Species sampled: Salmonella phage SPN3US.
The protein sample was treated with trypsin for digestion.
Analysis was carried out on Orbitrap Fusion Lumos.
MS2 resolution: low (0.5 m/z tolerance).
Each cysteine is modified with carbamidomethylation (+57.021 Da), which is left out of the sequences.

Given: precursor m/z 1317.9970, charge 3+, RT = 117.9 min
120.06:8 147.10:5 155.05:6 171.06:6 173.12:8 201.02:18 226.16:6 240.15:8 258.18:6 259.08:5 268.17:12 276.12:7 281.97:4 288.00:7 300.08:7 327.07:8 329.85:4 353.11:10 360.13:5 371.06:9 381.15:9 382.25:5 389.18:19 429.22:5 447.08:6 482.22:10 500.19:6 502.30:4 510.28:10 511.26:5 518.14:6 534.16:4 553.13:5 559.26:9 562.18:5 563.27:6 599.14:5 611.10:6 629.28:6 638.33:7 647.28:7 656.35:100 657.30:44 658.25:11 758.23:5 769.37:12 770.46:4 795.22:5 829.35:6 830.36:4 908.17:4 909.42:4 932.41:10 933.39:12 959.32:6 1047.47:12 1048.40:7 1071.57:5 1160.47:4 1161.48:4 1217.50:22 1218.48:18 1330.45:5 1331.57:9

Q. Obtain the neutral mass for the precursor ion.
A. (m/z − 1.00728) × 3 = 3950.969 Da.

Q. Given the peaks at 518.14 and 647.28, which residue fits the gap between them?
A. The residue mass of glutamate (E) is 129.04, which matches the gap of 129.14.

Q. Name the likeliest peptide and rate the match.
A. AESTEEFNSVLYNEHTTLVEQSLLGLDYLPGILEK, 99%

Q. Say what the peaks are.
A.
ion	m/z
Imm-F	120.06
y1	147.10
a2	173.12
b2	201.02
y2	276.12
b3	288.00
b4-H2O or y3-H2O	371.06
y3	389.18
b5-H2O	500.19
y4	502.30
b5	518.14
y5	559.26
y6-H2O	638.33
b6	647.28
y6	656.35
y6 isotope	657.30
y7	769.37
y7 isotope	770.46
b8	908.17
y8	932.41
y9	1047.47
y9 isotope	1048.40
y11	1217.50
y11 isotope	1218.48

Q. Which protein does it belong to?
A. Putative virion structural protein 4 (SPN3US_0050, G5DEE3), residues 25 to 59.

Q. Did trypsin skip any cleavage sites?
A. No site was missed.